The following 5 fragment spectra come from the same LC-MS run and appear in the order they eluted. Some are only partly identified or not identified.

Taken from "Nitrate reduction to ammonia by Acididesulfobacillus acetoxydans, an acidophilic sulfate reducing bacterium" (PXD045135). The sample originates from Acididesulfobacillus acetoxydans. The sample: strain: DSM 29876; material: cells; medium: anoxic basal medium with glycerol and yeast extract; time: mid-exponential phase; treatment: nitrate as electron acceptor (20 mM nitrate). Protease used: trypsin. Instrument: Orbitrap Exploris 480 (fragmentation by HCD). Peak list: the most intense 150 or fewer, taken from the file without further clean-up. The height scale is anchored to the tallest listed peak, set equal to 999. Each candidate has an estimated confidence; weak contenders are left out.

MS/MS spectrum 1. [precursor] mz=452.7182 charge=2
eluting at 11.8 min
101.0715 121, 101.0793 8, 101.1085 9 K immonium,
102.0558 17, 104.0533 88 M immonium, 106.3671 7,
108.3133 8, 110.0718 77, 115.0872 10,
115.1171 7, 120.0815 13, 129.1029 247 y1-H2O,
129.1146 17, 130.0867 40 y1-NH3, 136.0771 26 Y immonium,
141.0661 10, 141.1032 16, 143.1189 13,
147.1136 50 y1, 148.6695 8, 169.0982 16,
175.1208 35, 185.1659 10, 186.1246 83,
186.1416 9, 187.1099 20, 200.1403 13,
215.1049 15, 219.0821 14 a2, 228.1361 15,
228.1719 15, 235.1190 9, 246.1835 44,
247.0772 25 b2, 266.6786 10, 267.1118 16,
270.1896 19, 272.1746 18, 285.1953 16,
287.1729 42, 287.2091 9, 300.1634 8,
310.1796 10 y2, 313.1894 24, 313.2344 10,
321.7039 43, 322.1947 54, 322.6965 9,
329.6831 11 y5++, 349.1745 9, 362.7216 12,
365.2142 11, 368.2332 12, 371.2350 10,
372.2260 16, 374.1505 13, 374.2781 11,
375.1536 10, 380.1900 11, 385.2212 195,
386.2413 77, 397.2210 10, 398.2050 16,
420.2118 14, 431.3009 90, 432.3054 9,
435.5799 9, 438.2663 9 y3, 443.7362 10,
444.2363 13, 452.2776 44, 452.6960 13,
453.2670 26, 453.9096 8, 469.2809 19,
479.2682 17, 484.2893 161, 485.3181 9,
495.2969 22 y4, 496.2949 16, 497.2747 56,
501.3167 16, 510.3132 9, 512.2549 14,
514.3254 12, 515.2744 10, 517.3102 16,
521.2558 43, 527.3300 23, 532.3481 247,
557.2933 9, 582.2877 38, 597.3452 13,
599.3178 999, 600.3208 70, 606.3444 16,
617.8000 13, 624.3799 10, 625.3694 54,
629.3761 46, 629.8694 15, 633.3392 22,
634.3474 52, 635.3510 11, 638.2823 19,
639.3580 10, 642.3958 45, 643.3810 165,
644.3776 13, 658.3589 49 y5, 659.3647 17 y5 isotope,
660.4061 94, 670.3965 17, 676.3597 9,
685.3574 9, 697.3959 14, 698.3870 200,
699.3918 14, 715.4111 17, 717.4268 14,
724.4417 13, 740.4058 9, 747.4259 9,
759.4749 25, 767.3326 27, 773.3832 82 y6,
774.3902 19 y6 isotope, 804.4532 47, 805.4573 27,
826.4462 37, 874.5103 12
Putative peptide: MDYGKYK
Assignment confidence: tentative, 60%

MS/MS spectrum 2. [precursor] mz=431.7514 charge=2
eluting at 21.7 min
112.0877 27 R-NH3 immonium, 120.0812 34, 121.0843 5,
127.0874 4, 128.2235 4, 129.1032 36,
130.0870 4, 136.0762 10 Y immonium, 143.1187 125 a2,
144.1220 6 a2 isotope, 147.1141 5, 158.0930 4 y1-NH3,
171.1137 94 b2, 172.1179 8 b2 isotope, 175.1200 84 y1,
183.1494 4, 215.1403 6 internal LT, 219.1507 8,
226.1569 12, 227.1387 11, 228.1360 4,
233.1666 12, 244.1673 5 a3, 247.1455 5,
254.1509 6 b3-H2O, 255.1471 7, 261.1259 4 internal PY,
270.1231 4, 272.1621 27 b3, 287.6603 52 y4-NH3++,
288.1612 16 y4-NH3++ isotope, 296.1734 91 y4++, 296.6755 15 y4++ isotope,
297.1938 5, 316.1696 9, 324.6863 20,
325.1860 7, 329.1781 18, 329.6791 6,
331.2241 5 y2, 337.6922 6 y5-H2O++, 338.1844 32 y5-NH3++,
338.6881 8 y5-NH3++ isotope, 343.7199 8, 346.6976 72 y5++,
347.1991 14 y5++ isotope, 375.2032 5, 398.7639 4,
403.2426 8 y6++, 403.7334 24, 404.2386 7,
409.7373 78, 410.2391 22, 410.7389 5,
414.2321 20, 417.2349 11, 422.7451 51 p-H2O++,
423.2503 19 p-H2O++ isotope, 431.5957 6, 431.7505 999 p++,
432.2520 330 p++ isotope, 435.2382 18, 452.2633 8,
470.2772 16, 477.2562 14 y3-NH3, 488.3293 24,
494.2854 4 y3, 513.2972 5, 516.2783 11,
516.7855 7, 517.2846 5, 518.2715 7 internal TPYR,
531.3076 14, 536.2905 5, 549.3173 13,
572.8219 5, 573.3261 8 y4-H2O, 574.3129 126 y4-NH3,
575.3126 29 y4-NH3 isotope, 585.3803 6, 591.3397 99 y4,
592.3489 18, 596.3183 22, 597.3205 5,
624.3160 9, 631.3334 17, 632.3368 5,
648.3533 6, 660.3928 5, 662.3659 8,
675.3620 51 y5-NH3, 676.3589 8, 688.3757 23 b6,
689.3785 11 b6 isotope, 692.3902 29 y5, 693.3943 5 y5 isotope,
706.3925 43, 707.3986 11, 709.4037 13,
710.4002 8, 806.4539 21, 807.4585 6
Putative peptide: GLTPYRR
Assignment confidence: firm, 99%

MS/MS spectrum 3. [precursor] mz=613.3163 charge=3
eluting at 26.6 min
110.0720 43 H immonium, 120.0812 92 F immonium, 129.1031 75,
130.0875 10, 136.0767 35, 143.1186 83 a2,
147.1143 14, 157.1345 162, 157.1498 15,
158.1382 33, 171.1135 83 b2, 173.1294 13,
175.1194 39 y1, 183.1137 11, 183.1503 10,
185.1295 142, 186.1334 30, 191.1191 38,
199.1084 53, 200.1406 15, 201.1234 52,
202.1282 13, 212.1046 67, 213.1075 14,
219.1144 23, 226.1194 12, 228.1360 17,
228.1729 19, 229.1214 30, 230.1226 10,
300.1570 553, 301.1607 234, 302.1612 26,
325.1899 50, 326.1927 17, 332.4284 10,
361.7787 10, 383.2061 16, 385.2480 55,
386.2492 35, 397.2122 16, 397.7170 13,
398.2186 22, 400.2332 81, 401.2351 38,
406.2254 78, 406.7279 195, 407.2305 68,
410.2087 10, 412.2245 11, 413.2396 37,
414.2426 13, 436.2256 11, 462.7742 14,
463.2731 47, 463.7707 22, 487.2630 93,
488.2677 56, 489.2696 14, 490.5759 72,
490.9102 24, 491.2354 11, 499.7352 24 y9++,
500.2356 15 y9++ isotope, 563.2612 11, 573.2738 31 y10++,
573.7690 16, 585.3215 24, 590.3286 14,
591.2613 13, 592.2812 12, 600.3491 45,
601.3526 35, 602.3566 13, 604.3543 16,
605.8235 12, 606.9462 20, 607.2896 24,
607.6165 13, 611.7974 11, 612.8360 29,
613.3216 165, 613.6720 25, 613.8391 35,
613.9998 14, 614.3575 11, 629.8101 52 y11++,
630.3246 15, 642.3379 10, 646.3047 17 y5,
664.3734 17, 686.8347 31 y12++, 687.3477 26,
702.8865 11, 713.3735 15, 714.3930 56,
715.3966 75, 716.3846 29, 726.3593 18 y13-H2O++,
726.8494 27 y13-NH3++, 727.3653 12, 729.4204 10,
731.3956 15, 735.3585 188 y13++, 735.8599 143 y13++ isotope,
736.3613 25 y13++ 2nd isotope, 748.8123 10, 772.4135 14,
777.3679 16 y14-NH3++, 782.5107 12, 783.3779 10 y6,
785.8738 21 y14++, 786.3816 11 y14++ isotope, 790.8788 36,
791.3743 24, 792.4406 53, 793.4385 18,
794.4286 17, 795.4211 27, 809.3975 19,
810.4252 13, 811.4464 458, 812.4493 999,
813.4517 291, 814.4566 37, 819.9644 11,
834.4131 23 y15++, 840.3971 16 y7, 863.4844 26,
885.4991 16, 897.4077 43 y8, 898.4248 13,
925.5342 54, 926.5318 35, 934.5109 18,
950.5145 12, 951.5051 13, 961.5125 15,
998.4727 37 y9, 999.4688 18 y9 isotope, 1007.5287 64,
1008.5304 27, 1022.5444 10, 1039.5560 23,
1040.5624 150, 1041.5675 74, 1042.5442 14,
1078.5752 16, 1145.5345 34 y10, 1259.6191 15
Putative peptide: GLPTPNLFTGGHNFH(ox)GR
Assignment confidence: speculative, 25%
Competing matches: GLPTPNLFTGGH(ox)NFHGR (speculative, 15%)
The site of the modification is ambiguous.

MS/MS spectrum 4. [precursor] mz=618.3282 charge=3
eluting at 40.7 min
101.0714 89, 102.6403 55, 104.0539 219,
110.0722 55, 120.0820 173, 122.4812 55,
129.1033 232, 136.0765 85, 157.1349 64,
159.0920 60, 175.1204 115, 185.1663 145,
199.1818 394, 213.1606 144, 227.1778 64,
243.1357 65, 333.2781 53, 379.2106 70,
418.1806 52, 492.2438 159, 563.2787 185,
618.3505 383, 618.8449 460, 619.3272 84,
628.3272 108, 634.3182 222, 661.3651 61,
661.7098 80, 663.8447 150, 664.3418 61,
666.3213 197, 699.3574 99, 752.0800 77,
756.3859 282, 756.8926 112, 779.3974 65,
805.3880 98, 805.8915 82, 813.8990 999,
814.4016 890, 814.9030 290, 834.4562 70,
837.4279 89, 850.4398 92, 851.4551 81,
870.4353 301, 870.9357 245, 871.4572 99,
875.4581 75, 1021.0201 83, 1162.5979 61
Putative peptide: not identified

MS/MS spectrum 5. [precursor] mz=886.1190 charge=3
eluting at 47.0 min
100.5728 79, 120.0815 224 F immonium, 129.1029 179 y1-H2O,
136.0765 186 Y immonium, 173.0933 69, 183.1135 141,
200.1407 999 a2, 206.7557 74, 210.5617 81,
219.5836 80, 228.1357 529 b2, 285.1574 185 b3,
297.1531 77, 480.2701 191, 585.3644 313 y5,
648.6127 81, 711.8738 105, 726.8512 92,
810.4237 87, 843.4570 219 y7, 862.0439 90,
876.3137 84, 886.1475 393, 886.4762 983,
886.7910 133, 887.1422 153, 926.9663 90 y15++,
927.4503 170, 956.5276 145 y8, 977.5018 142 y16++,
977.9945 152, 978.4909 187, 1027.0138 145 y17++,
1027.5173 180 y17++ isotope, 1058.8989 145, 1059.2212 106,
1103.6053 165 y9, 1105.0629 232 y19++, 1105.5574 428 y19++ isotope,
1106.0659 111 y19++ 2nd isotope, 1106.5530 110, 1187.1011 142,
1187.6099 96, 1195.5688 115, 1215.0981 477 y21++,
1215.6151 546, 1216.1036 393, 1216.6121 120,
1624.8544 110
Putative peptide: NIGYGVVTPQLEEMFLEEPELVK and a sodium ion in place of a proton (+21.982 Da), position not fixed by the fragments
Assignment confidence: tentative, 40%